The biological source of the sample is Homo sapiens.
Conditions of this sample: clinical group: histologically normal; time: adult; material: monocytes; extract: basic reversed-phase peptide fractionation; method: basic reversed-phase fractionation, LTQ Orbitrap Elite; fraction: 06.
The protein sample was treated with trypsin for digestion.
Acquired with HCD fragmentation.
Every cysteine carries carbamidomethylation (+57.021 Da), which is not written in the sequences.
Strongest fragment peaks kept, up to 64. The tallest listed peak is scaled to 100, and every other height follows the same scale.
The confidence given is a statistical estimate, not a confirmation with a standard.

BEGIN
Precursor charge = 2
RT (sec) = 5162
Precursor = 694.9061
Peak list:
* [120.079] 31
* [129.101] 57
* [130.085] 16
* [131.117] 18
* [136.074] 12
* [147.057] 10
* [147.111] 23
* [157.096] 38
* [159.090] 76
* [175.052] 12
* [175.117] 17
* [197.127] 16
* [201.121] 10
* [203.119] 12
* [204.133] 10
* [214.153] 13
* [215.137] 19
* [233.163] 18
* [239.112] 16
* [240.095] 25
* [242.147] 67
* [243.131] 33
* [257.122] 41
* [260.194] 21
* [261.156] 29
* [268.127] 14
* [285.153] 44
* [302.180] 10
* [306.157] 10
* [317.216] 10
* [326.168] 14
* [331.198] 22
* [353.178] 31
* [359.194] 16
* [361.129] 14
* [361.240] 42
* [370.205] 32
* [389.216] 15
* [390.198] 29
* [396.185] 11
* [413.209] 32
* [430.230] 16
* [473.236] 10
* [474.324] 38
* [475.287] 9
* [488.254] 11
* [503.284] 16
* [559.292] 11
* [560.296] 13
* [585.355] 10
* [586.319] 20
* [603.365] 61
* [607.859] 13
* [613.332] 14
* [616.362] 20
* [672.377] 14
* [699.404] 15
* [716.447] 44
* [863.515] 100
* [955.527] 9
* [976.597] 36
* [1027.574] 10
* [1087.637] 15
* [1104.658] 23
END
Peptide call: [Carbamyl]-LQQIFIELTLK
Match confidence: toss-up, 45%
Other possibilities: [Carbamyl]-LQQLFIELTLK, toss-up, 45%
Measured neutral mass: 1387.798 Da
Fragment assignments, assuming the first: 120.079 -> F immonium | 129.101 -> a1 | 130.085 -> y1-NH3 | 147.111 -> y1 | 157.096 -> b1 | 197.127 -> int LT-H2O | 214.153 -> int QI-CO | 215.137 -> int LT | 233.163 -> int IF-CO | 242.147 -> int QI | 243.131 -> int IE | 257.122 -> int QQ | 260.194 -> y2 | 261.156 -> int IF | 268.127 -> b2-NH3 | 285.153 -> b2 | 361.240 -> y3 | 370.205 -> int QQI | 389.216 -> int QIF | 390.198 -> int FIE | 396.185 -> b3-NH3 | 413.209 -> b3 | 474.324 -> y4 | 503.284 -> int IFIE | 585.355 -> y5-H2O | 603.365 -> y5 | 607.859 -> y10-H2O++ | 716.447 -> y6 | 863.515 -> y7 | 976.597 -> y8 | 1087.637 -> y9-NH3 | 1104.658 -> y9